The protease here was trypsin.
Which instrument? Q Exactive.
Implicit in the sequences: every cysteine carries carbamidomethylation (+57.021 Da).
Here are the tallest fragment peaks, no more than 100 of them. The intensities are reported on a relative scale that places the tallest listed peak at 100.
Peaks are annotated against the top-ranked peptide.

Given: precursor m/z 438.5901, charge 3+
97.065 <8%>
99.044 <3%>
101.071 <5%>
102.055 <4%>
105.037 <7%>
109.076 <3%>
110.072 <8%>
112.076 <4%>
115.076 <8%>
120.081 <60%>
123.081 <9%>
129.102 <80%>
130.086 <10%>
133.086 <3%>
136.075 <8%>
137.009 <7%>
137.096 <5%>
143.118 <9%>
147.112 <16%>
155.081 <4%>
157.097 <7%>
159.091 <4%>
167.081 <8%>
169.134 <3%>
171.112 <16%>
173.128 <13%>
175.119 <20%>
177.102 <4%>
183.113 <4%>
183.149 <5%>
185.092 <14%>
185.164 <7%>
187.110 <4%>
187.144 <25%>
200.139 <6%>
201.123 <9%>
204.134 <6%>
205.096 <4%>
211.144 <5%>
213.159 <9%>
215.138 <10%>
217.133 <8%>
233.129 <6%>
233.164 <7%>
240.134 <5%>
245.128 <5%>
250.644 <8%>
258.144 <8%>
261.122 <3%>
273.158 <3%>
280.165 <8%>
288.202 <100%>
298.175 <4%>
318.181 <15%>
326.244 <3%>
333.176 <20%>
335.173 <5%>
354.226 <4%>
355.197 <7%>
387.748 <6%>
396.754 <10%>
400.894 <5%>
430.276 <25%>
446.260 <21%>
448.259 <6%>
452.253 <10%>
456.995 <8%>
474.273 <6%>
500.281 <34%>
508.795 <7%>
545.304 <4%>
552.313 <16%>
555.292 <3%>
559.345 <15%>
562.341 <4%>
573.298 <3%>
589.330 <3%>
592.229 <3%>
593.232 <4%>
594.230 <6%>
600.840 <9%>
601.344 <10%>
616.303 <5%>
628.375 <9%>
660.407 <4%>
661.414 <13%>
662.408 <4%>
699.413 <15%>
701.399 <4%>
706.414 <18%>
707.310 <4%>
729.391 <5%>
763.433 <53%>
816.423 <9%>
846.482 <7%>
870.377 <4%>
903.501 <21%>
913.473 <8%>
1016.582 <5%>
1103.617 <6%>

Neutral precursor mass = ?
Take the m/z, subtract 1.00728, multiply what remains by 3, and you get 1312.748 Da.

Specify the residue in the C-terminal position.
Arginine (R)

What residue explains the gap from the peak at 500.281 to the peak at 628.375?
The gap amounts to 128.094; the matching residue is lysine (K) at residue mass 128.095.

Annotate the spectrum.
F immonium = 120.081, y1 = 175.119, a2 = 183.149, b2 = 211.144, int. SLG-H2O = 240.134, y4++ = 250.644, int. SLG = 258.144, b3-H2O = 280.165, y2 = 288.202, b3 = 298.175, int. PSLG = 355.197, y11+++ = 400.894, y8++ = 452.253, y4 = 500.281, y9++ = 508.795, y10++ = 552.313, int. PSLGFA = 573.298, y11++ = 600.840, y11++ 13C = 601.344, y5 = 628.375, y6 = 699.413, y7 = 846.482, y8 = 903.501, y9 = 1016.582, y10 = 1103.617

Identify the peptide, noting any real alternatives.
IPSLGFAKPDLR - confident, 99%
Likely interfering peptide: LGFLLGEK [z=2] - y1 = 147.112, b2 = 171.112, b3 = 318.181, y3 = 333.176, y4 = 446.260, y5 = 559.345, y6 = 706.414, y7 = 763.433